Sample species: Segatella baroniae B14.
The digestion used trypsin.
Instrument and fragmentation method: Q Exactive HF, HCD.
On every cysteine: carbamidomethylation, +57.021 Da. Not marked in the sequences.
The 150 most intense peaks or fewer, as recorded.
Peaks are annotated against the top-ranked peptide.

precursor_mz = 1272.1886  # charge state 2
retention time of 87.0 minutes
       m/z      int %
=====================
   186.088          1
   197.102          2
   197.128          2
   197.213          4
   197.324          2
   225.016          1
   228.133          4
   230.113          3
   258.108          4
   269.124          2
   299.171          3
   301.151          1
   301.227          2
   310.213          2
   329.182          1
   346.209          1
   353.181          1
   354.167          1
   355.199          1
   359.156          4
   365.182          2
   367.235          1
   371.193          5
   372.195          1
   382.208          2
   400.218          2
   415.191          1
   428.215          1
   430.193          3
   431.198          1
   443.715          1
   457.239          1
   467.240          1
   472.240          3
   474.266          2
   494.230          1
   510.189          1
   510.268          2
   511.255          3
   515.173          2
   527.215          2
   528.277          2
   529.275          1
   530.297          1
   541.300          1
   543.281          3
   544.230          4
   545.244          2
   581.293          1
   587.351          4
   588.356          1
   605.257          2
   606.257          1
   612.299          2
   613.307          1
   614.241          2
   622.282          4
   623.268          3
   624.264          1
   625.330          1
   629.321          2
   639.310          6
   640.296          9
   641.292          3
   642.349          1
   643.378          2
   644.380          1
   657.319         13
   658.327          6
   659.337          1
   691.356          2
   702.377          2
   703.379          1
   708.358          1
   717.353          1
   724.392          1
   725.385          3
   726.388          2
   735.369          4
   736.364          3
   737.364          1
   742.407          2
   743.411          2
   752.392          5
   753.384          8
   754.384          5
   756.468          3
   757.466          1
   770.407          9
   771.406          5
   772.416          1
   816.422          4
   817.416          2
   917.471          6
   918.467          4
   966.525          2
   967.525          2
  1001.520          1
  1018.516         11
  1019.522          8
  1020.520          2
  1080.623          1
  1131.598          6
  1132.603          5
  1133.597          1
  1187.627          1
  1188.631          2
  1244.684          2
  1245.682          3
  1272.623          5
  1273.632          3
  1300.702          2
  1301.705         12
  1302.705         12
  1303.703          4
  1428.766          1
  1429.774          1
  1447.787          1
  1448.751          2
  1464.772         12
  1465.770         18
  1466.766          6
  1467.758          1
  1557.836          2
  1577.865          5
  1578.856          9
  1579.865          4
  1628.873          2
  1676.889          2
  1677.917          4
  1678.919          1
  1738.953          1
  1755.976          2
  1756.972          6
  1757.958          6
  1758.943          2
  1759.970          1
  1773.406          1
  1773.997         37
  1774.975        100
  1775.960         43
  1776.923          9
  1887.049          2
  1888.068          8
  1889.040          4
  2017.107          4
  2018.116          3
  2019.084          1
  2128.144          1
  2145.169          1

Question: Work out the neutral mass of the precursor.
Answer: A neutral mass of 2542.363 Da follows from (m/z − 1.00728) × 2.

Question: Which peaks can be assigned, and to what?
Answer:
346.209,y3
474.266,y4
587.351,y5
702.377,y6
816.422,y7
917.471,y8
1018.516,y9
1131.598,y10
1244.684,y11
1301.705,y12
1464.772,y13
1577.865,y14
1887.049,y17
228.133,b2
299.171,b3
400.218,b4
528.277,b5
657.319,b6
770.407,b7
966.525,b9
329.182,y3-NH3
457.239,y4-NH3
642.349,y12-H2O++
1755.976,y16-H2O
382.208,b4-H2O
510.268,b5-H2O
511.255,b5-NH3
639.310,b6-H2O
640.296,b6-NH3
752.392,b7-H2O
753.384,b7-NH3
629.321,a6
742.407,a7
301.151,int ATQ
310.213,int IPV
353.181,int QEI-H2O
359.156,int TQE
371.193,int QEI
415.191,int NATQ
430.193,int ATQE
472.240,int TQEI
530.297,int PVIYG
643.378,int PVIYGL
372.195,int QEI isotope
431.198,int ATQE isotope
588.356,y5 isotope
644.380,int PVIYGL isotope
658.327,b6 isotope
703.379,y6 isotope
743.411,a7 isotope
754.384,b7-NH3 isotope
771.406,b7 isotope
772.416,b7 2nd isotope
918.467,y8 isotope
967.525,b9 isotope
1019.522,y9 isotope
1020.520,y9 2nd isotope
1132.603,y10 isotope
1133.597,y10 2nd isotope
1245.682,y11 isotope
1302.705,y12 isotope
1303.703,y12 2nd isotope
1465.770,y13 isotope
1466.766,y13 2nd isotope
1467.758,y13 3rd isotope
1578.856,y14 isotope
1579.865,y14 2nd isotope

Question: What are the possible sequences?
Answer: LNATQEIPVIYGLLTTNDLQQAK
Reliability: very high, 99%

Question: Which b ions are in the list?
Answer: b2, b3, b4, b5, b6, b7 and b9.

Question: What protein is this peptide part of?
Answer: 6,7-dimethyl-8-ribityllumazine synthase (ribH, D8DTB2), residues 112 to 134.